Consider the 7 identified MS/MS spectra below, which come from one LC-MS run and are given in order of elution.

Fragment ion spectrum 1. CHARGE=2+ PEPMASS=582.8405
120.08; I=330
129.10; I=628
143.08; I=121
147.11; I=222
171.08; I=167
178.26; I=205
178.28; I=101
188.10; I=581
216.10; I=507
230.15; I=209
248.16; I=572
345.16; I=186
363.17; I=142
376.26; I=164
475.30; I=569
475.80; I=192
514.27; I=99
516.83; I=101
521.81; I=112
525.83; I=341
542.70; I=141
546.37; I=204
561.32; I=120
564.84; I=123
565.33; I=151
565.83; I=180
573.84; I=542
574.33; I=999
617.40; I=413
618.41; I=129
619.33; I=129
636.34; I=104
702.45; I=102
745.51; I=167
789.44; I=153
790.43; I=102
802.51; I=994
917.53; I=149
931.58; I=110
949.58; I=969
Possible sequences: {"NTFGKAGIKTK": "confident, 99%"}
Annotation:
574.33	prec-NH3++
802.51	y(8)+
949.58	y(9)+
129.10	y(1)-H2O+
188.10	a(2)+
248.16	y(2)+
475.30	y(9)++
573.84	prec-H2O++
216.10	b(2)+
617.40	y(6)+
525.83	y(10)++
120.08	F immonium
147.11	y(1)+
230.15	y(2)-H2O+
546.37	y(5)+
345.16	b(3)-H2O+
745.51	y(7)+
376.26	y(3)+
789.44	b(8)+
917.53	b(9)+
363.17	b(3)+
619.33	b(6)+
931.58	y(9)-H2O+
516.83	y(10)-H2O++

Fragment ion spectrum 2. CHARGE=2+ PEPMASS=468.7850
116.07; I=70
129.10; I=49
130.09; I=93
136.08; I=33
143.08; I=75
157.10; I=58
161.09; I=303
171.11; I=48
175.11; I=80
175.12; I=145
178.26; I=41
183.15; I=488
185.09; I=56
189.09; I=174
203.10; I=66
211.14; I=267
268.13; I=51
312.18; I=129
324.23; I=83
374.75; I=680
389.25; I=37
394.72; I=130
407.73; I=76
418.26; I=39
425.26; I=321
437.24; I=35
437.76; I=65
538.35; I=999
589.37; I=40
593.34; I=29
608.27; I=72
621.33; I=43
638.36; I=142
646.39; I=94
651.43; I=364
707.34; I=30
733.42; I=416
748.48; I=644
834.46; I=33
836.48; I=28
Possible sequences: {"TSPIIIHR": "confident, 99%"}
Annotation:
538.35	y(4)+
374.75	y(6)++
748.48	y(6)+
183.15	internal PI-CO
651.43	y(5)+
425.26	y(3)+
161.09	a(2)+
211.14	internal PI
189.09	b(2)+
312.18	y(2)+
324.23	internal PII
157.10	internal SP-CO
185.09	internal SP
268.13	b(3)-H2O+
418.26	y(7)++

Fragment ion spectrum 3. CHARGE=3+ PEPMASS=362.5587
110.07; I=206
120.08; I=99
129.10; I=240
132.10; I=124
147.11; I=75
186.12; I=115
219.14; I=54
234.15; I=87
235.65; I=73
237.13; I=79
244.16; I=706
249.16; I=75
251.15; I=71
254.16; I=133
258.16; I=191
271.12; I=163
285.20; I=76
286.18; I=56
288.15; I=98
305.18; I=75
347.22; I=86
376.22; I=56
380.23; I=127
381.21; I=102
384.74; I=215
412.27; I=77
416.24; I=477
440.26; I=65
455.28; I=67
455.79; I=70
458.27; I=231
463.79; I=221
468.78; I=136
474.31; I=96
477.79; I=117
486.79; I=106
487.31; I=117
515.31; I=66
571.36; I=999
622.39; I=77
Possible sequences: {"MRKVPRVSL": "confident, 99%"}
Annotation:
571.36	y(5)+
416.24	b(3)+
384.74	b(6)++
258.16	b(4)++
271.12	b(2)-NH3+
468.78	b(8)-H2O++
254.16	internal PR
132.10	y(1)+
477.79	b(8)++
487.31	a(4)+
288.15	b(2)+
474.31	y(4)+
285.20	internal RK
249.16	b(4)-H2O++
515.31	b(4)+
440.26	internal PRVS
286.18	y(5)++
376.22	b(6)-NH3++
219.14	y(2)+

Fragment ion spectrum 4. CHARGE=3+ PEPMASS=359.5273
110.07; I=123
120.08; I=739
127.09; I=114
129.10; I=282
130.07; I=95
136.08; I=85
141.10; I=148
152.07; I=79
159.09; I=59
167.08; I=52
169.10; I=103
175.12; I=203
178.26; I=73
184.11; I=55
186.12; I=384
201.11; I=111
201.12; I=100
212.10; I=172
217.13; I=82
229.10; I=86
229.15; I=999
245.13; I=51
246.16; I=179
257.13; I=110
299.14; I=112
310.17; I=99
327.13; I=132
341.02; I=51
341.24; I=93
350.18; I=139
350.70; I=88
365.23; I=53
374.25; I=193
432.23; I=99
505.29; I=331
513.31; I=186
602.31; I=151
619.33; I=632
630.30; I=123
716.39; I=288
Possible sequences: {"NVFPNMKAR": "confident, 99%"}
Annotation:
120.08	F immonium
619.33	y(5)+
186.12	a(2)+
505.29	y(4)+
716.39	y(6)+
175.12	y(1)+
374.25	y(3)+
246.16	y(2)+
212.10	internal PN
602.31	y(5)-NH3+
350.18	y(6)-NH3++
310.17	y(5)++
432.23	y(7)++
217.13	internal FP-CO
184.11	internal PN-CO
245.13	internal FP

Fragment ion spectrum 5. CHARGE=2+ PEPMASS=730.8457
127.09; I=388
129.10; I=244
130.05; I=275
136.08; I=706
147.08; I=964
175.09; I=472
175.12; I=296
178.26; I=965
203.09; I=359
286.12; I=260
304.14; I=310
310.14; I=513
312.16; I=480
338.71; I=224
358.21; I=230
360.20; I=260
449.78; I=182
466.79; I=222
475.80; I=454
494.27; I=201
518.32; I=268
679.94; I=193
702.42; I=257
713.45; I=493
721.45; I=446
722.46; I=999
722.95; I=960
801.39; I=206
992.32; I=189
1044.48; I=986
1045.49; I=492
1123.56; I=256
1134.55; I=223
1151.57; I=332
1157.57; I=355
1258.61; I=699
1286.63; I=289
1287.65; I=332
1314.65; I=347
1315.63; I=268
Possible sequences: {"AMTLNERFTSYQ": "confident, 99%"}
Annotation:
1044.48	y(8)+
147.08	y(1)+
136.08	Y immonium
1258.61	y(10)+
310.14	y(2)+
175.09	a(2)+
203.09	b(2)+
1157.57	y(9)+
1151.57	b(10)+
304.14	b(3)+
130.05	y(1)-NH3+
286.12	b(3)-H2O+
1123.56	a(10)+
1134.55	b(10)-NH3+
801.39	y(6)+

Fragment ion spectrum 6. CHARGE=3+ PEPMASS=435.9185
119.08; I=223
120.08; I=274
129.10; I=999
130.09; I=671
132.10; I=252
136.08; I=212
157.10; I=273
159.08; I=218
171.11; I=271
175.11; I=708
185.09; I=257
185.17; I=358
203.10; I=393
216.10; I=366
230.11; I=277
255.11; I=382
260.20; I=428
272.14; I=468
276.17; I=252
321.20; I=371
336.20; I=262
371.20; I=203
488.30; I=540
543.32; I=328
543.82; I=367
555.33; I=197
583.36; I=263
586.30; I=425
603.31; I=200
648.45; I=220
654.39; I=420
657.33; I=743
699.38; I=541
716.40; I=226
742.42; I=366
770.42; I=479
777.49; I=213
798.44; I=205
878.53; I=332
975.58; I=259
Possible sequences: {"TTQPTEFKIKL": "confident, 99%"}
Annotation:
175.11	a(2)+
488.30	y(8)++
260.20	y(2)+
203.10	b(2)+
543.82	y(9)-H2O++ 13C
878.53	y(7)+
543.32	y(9)-H2O++
120.08	F immonium
975.58	y(8)+
185.09	b(2)-H2O+
132.10	y(1)+
716.40	internal PTEFKI
648.45	y(5)+
777.49	y(6)+
603.31	internal PTEFK

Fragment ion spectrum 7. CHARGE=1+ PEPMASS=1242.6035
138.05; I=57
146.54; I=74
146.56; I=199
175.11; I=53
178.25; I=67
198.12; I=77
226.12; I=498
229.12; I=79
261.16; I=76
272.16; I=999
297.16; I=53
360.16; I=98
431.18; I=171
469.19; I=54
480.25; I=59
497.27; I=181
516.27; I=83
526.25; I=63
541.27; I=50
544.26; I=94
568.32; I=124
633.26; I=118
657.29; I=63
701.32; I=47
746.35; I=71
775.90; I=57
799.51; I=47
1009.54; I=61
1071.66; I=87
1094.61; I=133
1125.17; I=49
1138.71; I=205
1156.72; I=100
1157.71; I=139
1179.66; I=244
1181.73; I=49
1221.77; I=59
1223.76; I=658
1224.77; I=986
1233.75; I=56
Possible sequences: {"SDIDLMAPQPGV": "confident, 99%"}
Annotation:
272.16	y(3)+
497.27	y(5)+
431.18	b(4)+
568.32	y(6)+
360.16	internal DLM
544.26	b(5)+
516.27	a(5)+
746.35	b(7)+
657.29	b(6)-H2O+
175.11	y(2)+
297.16	internal APQ

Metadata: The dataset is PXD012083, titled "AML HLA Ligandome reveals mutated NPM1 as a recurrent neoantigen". The sample was obtained from Homo sapiens. The sample: clinical group: acute myeloid leukemia; extract: HLA-bound peptides (immunoprecipitation). Enzyme: none (no digestion step). The technique used to fragment the peptides was HCD.